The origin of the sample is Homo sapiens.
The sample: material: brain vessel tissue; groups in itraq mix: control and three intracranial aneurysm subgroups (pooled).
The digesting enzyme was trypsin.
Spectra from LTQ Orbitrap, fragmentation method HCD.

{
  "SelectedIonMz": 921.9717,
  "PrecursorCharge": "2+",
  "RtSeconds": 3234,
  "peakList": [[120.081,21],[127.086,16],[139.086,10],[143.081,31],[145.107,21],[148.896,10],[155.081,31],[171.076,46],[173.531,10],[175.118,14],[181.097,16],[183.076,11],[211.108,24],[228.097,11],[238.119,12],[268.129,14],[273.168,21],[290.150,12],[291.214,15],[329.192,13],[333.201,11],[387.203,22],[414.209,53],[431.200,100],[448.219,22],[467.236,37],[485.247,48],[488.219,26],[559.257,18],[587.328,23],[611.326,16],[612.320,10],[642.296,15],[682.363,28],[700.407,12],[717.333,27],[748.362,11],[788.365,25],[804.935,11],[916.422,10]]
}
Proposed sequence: [iTRAQ4plex]-QISNLQQSISDAE[Dehydrated]QR [40%]
Precursor neutral mass: 1841.929 Da
Peak assignments: 414.209 y3+, 485.247 y4+, 467.236 y4-H2O+, 587.328 b4+, 145.107 intact tag, 273.168 b1+, 175.118 y1+, 700.407 b5+